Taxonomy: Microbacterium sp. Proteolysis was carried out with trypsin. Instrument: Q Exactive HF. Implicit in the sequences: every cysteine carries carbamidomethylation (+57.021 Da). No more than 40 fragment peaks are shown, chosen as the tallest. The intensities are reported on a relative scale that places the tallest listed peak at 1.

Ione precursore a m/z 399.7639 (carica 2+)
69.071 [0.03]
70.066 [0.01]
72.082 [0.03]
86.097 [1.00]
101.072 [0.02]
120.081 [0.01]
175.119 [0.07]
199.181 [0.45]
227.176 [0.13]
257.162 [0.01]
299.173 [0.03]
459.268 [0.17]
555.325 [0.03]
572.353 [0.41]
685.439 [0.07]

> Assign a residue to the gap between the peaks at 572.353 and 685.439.
The peaks are 113.086 apart, matching leucine or isoleucine (L/I) with residue mass 113.084.

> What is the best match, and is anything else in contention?
ILLGQVR
P(correct): 0.99

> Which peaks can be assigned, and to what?
  175.119 y1 +R
  459.268 y4 +GQV
  572.353 y5 +L
  685.439 y6 +L
  227.176 b2 +IL
  257.162 y2-NH3
  555.325 y5-NH3
  199.181 a2
  299.173 int. LGQ
  72.082 Imm-V
  86.097 Imm-L/I
  101.072 Imm-Q